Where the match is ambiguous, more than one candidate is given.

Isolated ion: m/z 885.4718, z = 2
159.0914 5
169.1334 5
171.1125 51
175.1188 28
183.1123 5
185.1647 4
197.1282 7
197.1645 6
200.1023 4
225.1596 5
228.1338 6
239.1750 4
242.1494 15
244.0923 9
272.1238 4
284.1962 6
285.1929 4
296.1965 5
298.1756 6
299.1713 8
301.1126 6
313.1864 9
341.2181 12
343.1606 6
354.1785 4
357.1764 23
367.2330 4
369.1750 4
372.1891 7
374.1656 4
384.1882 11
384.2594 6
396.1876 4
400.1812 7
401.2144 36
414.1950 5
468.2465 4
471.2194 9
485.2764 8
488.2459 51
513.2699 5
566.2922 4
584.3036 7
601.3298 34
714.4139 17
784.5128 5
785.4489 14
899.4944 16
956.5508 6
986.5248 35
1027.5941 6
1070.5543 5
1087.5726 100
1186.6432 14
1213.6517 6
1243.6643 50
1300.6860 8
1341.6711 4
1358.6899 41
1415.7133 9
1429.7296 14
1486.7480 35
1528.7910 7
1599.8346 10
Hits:
1. AVLGADGVTSNAILSPER (firm)
Elemental formula: C75H128N22O27 | Precursor error: -1.6 ppm | Bond coverage: 15 of 17 | Observed mass: 1768.929 Da | Order not shown by the fragments: A1-V2, P16-E17
What each peak is:
159.0914 5 unknown
169.1334 5 unknown
171.1125 51 b2
175.1188 28 y1
183.1123 5 unknown
185.1647 4 unknown
197.1282 7 unknown
197.1645 6 unknown
200.1023 4 unknown
225.1596 5 unknown
228.1338 6 unknown
239.1750 4 unknown
242.1494 15 internal-LGA
244.0923 9 internal-GAD
272.1238 4 internal-DGV
284.1962 6 b3
285.1929 4 unknown
296.1965 5 unknown
298.1756 6 internal-LSP
299.1713 8 internal-NAI
301.1126 6 internal-GADG
313.1864 9 unknown
341.2181 12 b4
343.1606 6 internal-ADGV
354.1785 4 unknown
357.1764 23 internal-LGAD
367.2330 4 unknown
369.1750 4 unknown
372.1891 7 unknown
374.1656 4 internal-TSNA
384.1882 11 y3-NH3
384.2594 6 unknown
396.1876 4 unknown
400.1812 7 unknown
401.2144 36 y3
414.1950 5 unknown
468.2465 4 unknown
471.2194 9 y4-NH3
485.2764 8 unknown
488.2459 51 y4
513.2699 5 unknown
566.2922 4 b7-H2O
584.3036 7 b7
601.3298 34 y5
714.4139 17 y6
784.5128 5 unknown
785.4489 14 y7
899.4944 16 y8
956.5508 6 unknown
986.5248 35 y9
1027.5941 6 unknown
1070.5543 5 y10-NH3
1087.5726 100 y10
1186.6432 14 y11
1213.6517 6 unknown
1243.6643 50 y12
1300.6860 8 unknown
1341.6711 4 y13-NH3
1358.6899 41 y13
1415.7133 9 unknown
1429.7296 14 y14
1486.7480 35 y15
1528.7910 7 unknown
1599.8346 10 y16

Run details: Experimental condition: organism: marine metagenome; setting: surface seawater, about 6 m depth, South Pacific Ocean. The peptides result from digestion with trypsin. Fragmentation was carried out by HCD, with Q Exactive HF as the instrument.